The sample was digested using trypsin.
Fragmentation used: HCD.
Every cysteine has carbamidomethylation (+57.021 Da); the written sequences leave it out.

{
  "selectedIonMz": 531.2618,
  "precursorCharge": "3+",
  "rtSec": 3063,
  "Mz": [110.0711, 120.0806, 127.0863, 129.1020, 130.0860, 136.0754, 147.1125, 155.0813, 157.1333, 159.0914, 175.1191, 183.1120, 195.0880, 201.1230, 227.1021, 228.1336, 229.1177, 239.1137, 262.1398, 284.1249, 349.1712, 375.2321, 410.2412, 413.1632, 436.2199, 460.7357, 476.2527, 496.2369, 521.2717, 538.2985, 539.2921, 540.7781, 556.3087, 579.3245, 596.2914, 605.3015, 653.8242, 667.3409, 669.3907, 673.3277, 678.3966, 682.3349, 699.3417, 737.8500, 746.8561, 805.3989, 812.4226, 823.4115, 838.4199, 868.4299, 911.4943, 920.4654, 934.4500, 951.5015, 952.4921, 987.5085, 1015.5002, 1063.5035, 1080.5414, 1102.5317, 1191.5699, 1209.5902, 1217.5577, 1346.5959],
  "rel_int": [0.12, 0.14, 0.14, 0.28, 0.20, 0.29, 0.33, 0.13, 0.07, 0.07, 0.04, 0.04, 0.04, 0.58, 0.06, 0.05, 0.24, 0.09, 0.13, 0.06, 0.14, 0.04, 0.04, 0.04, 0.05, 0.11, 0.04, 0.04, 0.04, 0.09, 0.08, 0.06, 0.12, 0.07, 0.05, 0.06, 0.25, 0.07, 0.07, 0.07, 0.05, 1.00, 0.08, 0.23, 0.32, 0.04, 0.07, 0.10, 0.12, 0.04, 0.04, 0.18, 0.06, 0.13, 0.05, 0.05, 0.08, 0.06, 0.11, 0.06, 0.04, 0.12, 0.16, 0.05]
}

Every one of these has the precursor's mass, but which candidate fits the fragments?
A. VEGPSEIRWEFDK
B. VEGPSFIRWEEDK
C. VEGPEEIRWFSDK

Answer: C
The counts of b and y ions that match are 8 for A, 8 for B and 15 for C.

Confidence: very strong
Assignments: 682.3349 is y(11)^2; 201.1230 is a(2); 147.1125 is y(1); 746.8561 is y(12)^2; 129.1020 is y(1)-H2O; 653.8242 is y(10)^2; 229.1177 is b(2); 737.8500 is y(12)-H2O^2; 130.0860 is y(1)-NH3; 349.1712 is y(3); 127.0863 is internal-GP-CO; 120.0806 is F immonium; 951.5015 is y(7); 262.1398 is y(2); 155.0813 is internal-GP; 1209.5902 is y(9); 838.4199 is y(6); 1080.5414 is y(8); 673.3277 is y(11)-H2O^2; 159.0914 is W immonium; 227.1021 is internal-PE; 605.3015 is y(9)^2; 284.1249 is internal-EGP; 540.7781 is y(8)^2; 436.2199 is y(10)^3; 596.2914 is y(9)-H2O^2; 496.2369 is y(4); 476.2527 is y(7)^2; 413.1632 is internal-EGPE; 1191.5699 is y(9)-H2O